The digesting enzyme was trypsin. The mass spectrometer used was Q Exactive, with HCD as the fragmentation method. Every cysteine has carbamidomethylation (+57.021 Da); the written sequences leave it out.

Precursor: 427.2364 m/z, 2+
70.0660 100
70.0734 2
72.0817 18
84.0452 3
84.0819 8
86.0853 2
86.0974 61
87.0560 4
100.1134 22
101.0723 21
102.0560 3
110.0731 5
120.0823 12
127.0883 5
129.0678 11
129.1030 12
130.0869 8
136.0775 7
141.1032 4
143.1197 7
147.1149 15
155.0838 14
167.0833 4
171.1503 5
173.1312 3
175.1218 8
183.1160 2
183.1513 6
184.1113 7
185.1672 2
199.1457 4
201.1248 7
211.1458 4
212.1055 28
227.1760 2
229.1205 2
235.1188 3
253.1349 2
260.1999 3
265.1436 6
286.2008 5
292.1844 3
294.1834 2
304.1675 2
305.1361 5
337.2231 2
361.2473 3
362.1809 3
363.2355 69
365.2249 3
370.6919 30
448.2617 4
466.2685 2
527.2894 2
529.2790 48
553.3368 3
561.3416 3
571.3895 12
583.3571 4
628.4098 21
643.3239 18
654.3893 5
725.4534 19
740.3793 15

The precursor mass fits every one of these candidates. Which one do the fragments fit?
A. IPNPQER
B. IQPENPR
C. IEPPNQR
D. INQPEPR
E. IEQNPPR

Answer: A
b and y ions that find a matching peak: 8 for A, 3 for B, 3 for C, 3 for D and 3 for E.

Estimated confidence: fairly high
Ions assigned:
m/z 70.0660: immonium P
m/z 84.0452: immonium E-H2O
m/z 86.0974: immonium L/I
m/z 87.0560: immonium N
m/z 101.0723: immonium Q
m/z 102.0560: immonium E
m/z 175.1218: y1
m/z 183.1513: a2
m/z 184.1113: int(PN-CO)
m/z 211.1458: b2
m/z 212.1055: int(PN)
m/z 265.1436: y4++
m/z 304.1675: y2
m/z 362.1809: y6-NH3++
m/z 370.6919: y6++
m/z 529.2790: y4
m/z 643.3239: y5
m/z 740.3793: y6